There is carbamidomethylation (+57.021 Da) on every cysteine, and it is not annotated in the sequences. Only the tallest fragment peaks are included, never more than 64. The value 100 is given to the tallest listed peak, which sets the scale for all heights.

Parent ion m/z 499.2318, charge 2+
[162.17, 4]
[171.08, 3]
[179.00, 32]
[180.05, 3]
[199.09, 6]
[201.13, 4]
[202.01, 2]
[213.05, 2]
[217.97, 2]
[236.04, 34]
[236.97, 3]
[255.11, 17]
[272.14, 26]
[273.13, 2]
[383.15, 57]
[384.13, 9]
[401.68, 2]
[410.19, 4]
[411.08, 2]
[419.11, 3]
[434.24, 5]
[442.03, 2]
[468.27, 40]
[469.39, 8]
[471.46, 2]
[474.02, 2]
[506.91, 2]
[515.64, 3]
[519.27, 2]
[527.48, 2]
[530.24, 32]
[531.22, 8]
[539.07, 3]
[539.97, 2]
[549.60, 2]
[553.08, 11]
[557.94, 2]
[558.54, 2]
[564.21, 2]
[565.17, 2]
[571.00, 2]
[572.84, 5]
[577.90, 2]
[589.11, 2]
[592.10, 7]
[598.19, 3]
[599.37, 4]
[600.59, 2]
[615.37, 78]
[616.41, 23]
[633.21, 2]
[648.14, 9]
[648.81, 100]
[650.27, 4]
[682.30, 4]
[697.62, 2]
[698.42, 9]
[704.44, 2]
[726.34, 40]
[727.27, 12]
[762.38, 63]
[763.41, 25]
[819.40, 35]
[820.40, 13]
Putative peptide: DRPVFFGC, almost certain
Mods: only the fixed ones; Share of listed intensity explained: 69%; Protein match: Lysophospholipase 1 (plb1, P78854); Residues: 483-490; Protein's organism: Schizosaccharomyces pombe; Observed mass: 996.449 Da; Order not shown by the fragments: D1-R2, P3-V4
Ions assigned:
y1 179.00
y2 236.04
b2-NH3 255.11
b2 272.14
y3 383.15
y3 iso1 384.13
b4 468.27
b4 iso1 469.39
y4 530.24
y4 iso1 531.22
b5 615.37
b5 iso1 616.41
y6 726.34
y6 iso1 727.27
b6 762.38
b6 iso1 763.41
b7 819.40
b7 iso1 820.40

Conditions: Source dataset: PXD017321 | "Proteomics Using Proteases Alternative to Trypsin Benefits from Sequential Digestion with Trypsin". The analysed material came from Schizosaccharomyces pombe OY26. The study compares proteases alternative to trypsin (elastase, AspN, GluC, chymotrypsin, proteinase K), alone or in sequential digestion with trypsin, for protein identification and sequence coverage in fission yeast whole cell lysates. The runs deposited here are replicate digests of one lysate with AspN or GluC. The protein sample was treated with Asp-N for digestion. The fragmentation method was CID, and the measurements were made on LTQ Orbitrap Elite. Fragment m/z values are accurate only to about 0.5.